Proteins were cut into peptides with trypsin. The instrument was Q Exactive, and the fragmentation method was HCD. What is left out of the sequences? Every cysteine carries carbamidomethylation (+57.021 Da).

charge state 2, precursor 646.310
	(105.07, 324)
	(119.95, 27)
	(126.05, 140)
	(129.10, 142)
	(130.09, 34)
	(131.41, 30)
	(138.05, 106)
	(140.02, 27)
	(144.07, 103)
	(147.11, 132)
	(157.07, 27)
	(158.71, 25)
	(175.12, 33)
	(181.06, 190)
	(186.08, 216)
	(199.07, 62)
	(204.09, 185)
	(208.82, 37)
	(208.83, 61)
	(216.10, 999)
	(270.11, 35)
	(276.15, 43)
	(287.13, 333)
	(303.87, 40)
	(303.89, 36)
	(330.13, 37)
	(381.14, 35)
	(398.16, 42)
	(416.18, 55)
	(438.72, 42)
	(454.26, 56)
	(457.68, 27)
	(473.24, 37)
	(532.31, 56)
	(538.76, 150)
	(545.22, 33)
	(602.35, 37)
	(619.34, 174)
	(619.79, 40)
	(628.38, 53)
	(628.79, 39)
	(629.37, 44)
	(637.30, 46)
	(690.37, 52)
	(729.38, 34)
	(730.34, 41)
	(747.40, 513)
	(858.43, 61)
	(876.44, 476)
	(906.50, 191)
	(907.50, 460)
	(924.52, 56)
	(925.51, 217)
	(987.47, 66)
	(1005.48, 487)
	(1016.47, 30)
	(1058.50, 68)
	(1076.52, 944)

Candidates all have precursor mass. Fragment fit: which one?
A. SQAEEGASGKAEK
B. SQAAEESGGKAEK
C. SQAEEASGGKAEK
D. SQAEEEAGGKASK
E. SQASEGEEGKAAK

Option A, SQAEEGASGKAEK.

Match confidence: almost certain, 99%
Peak labels: y1-H2O (129.10), y1-NH3 (130.09), y1 (147.11), b2-NH3 (199.07), b2 (216.10), b3-NH3 (270.11), y2 (276.15), b3 (287.13), internal AEE (330.13), b4-H2O (398.16), b4 (416.18), y9^2 (438.72), y5 (532.31), y11^2 (538.76), b5 (545.22), y6 (619.34), parent-H2O^2 (637.30), y7 (690.37), y8-H2O (729.38), y8 (747.40), y9-H2O (858.43), y9 (876.44), y10-H2O (987.47), y10 (1005.48), b11 (1016.47), y11-H2O (1058.50), y11 (1076.52)